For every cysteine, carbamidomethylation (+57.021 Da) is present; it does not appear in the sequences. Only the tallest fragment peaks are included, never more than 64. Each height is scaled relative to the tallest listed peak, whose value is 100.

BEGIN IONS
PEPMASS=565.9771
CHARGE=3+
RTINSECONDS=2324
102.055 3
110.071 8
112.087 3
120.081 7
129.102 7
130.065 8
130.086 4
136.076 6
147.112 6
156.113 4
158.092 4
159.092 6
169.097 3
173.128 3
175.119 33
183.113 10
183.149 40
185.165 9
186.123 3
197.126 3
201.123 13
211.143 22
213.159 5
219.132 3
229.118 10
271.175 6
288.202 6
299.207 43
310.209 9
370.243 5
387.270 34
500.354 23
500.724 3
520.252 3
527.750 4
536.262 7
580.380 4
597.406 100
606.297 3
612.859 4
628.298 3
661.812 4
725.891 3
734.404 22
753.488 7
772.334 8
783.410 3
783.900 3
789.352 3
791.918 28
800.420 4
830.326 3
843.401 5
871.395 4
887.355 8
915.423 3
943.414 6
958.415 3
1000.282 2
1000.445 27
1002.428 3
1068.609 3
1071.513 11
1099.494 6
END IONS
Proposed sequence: unidentified
Observed mass: 1694.909 Da

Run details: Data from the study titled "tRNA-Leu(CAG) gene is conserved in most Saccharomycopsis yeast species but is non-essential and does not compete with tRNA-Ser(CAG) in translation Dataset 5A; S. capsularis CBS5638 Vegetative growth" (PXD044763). The sample was prepared from Saccharomycopsis capsularis. The sample: strain: CBS5638; material: cells; time: 3 days (vegetative growth); medium: YPD agar. Protein digestion was performed with trypsin. Setup: Q Exactive, HCD.